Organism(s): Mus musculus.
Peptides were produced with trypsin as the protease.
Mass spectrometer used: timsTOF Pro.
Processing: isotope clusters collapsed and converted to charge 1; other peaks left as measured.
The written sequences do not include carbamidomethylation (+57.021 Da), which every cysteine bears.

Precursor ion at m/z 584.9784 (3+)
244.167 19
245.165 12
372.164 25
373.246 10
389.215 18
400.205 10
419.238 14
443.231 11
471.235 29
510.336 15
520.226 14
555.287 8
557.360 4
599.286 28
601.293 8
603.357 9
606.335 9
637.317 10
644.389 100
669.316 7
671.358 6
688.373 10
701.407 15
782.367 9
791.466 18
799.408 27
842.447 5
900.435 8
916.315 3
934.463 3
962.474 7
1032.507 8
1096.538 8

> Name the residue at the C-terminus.
Lysine (K).

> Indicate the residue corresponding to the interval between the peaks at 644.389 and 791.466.
The interval measures 147.077 and matches phenylalanine (F), residue mass 147.068.

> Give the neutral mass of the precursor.
M = (m/z − 1.00728) × 3 = 1751.913 Da.

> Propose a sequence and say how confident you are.
SFHVISQYFSSLLPK
ID confidence: almost certain
Alternatives: none in contention

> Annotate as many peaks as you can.
244.167	y2
372.164	b3
400.205	b7++
471.235	b4
557.360	y5
644.389	y6
671.358	b6
791.466	y7
799.408	b7
962.474	b8